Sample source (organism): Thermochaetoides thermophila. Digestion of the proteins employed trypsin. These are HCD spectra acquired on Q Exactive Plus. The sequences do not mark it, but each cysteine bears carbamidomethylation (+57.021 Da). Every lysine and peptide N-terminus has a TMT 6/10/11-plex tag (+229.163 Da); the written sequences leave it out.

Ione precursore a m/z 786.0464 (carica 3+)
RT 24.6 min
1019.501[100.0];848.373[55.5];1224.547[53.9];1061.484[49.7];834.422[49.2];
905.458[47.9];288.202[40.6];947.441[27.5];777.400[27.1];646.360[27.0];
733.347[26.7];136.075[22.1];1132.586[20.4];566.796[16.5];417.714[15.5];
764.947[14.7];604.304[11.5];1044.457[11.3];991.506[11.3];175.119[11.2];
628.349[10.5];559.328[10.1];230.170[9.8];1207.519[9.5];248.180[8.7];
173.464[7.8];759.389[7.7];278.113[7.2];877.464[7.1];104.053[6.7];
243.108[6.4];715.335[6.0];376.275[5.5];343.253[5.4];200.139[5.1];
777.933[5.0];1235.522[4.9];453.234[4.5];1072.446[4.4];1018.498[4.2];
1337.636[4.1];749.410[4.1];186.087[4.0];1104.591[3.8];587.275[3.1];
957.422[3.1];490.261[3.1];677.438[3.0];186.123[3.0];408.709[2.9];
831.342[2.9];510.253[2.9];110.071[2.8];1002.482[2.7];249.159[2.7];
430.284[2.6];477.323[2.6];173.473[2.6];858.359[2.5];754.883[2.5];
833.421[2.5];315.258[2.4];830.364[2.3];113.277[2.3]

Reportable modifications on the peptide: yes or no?
Nope.

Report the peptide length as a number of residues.
19 residues in total.

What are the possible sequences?
  ISESMGANIYNVDENSDLR [99%]

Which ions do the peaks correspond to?
m/z 1019.501: b8
m/z 848.373: y7
m/z 1224.547: y10
m/z 1061.484: y9
m/z 834.422: b6
m/z 905.458: b7
m/z 288.202: y2
m/z 947.441: y8
m/z 777.400: b5
m/z 646.360: b4
m/z 733.347: y6
m/z 136.075: Imm-Y
m/z 1132.586: b9
m/z 604.304: y5
m/z 1044.457: y9-NH3
m/z 991.506: a8
m/z 175.119: y1
m/z 628.349: b4-H2O
m/z 559.328: b3
m/z 230.170: intact tag
m/z 1207.519: y10-NH3
m/z 759.389: b5-H2O
m/z 278.113: int YN
m/z 877.464: a7
m/z 104.053: Imm-M
m/z 243.108: int GAN
m/z 715.335: y6-H2O
m/z 343.253: b1
m/z 1337.636: y11
m/z 749.410: a5
m/z 186.087: int AN
m/z 1104.591: a9
m/z 587.275: y5-NH3
m/z 490.261: y4
m/z 831.342: y7-NH3
m/z 1002.482: b8-NH3
m/z 430.284: b2
m/z 315.258: a1
m/z 830.364: y7-H2O

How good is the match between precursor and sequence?
By calculation the m/z is 786.0478, which means an error of -1.8 ppm.

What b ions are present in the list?
b1, b2, b3, b4, b5, b6, b7, b8 and b9.

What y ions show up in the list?
y1, y2, y4, y5, y6, y7, y8, y9, y10 and y11.